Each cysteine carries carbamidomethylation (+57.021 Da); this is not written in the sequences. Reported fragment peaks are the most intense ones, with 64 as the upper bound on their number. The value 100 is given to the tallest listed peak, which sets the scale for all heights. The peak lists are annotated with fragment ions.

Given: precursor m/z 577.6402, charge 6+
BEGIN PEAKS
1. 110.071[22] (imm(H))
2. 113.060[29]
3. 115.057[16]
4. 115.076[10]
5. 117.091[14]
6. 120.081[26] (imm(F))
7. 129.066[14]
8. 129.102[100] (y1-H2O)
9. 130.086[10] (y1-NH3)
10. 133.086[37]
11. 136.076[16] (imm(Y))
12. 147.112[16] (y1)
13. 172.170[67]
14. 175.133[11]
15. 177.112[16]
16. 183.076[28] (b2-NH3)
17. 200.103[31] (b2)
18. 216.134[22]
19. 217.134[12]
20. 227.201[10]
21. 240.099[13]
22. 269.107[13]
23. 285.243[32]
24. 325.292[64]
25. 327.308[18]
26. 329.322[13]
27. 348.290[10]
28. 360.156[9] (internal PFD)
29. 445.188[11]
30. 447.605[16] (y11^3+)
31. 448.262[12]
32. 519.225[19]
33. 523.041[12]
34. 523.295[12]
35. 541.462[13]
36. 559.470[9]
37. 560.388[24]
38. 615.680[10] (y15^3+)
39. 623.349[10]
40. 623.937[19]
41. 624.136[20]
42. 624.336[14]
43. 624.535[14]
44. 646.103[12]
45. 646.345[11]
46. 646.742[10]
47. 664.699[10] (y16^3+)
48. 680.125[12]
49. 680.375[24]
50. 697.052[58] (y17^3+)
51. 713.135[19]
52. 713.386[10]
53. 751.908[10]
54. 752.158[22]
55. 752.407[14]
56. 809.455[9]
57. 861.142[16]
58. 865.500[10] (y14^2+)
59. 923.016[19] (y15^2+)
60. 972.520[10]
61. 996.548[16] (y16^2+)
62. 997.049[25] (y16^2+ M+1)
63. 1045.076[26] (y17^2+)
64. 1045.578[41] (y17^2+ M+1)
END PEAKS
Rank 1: AQEQGVMHYISKPFDLFELRDVVRDLLNK
Certainty: very likely, 90%
Elemental formula: C156H246N42O45S
Calculated monoisotopic mass: 3459.7973 Da
Mass error: +0.1 ppm
Cleavages seen: 7 of 28

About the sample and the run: Digest: trypsin. Fragmentation was carried out by HCD, with Orbitrap Exploris 480 as the instrument.